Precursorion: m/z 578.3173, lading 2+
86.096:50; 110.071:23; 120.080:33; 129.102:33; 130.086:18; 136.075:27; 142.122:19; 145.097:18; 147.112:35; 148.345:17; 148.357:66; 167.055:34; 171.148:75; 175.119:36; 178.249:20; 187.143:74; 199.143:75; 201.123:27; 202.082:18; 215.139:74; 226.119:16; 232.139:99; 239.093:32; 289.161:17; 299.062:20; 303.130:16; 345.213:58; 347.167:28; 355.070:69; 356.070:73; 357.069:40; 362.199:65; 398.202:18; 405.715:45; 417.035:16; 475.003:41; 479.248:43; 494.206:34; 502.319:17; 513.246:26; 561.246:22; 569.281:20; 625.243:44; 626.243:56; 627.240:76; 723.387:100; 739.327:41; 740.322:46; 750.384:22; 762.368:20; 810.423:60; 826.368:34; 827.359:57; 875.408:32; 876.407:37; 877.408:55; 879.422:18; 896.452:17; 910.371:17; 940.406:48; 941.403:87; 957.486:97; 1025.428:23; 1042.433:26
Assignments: 175.12 -> y1 +R, 289.16 -> y2 +N, 513.25 -> y4 +HS, 723.39 -> y6 +PI, 362.20 -> y6++, 810.42 -> y7 +S, 405.72 -> y7++, 957.49 -> y8 +F, 479.25 -> y8++, 199.14 -> b2 +VV, 171.15 -> a2, 86.10 -> immonium L/I, 110.07 -> immonium H, 120.08 -> immonium F
Ranked matches:
1. VVFSPIHSNR - 0.99
Chemical formula: C52H82N16O14
Monoisotopic mass: 1154.6196 Da
Error: +0.4 ppm
Share of listed intensity explained: 29%
Bond coverage: 6 of 9
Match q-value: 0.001

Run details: Sample conditions: organism: Saccharomyces cerevisiae. Proteolytic enzyme: trypsin. Frag. method: HCD.